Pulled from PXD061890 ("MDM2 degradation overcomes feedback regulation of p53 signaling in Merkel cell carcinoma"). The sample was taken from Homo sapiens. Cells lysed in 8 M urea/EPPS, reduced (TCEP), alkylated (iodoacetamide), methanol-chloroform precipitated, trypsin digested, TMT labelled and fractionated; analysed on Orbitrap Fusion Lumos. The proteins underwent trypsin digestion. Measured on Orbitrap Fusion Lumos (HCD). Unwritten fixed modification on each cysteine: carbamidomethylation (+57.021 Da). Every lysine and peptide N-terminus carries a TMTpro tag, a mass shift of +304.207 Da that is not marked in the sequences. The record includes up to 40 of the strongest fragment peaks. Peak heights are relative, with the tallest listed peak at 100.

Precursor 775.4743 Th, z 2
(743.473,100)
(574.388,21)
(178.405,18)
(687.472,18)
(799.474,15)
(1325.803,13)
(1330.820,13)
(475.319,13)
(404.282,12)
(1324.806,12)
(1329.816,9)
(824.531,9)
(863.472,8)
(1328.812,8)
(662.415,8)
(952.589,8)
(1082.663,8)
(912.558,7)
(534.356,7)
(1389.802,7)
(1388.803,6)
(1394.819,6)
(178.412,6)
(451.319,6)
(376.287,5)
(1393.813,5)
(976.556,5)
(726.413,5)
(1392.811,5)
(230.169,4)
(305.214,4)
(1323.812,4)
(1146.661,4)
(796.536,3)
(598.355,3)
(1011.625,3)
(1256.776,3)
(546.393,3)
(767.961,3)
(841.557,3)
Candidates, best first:
1) VAVIHQM(+15.99)K	99%
Chemical formula: C57[13C]14H122N14[15N]4O17S
Calculated mass: 1548.9307 Da
Mass error: +2.1 ppm
Share of listed intensity explained: 69%
Bonds covered: 7 of 7
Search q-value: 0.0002
From protein: Elongation factor-like GTPase 1 (EFL1, Q7Z2Z2)
Residues: 715-722
Taxon: Homo sapiens
Measured neutral mass: 1548.934 Da
Order taken from the database: none
Labelled peaks: 451.319 = y1, 598.355 = y2, 726.413 = y3, 863.472 = y4, 976.556 = y5, 1146.661 = y7, 404.282 = b1, 475.319 = b2, 574.388 = b3, 687.472 = b4, 824.531 = b5, 952.589 = b6, 534.356 = y2-CH4SO, 662.415 = y3-CH4SO, 799.474 = y4-CH4SO, 912.558 = y5-CH4SO, 1011.625 = y6-CH4SO, 1082.663 = y7-CH4SO, 376.287 = a1, 546.393 = a3, 796.536 = a5, 743.473 = parent-CH4SO^2, 305.214 = whole tag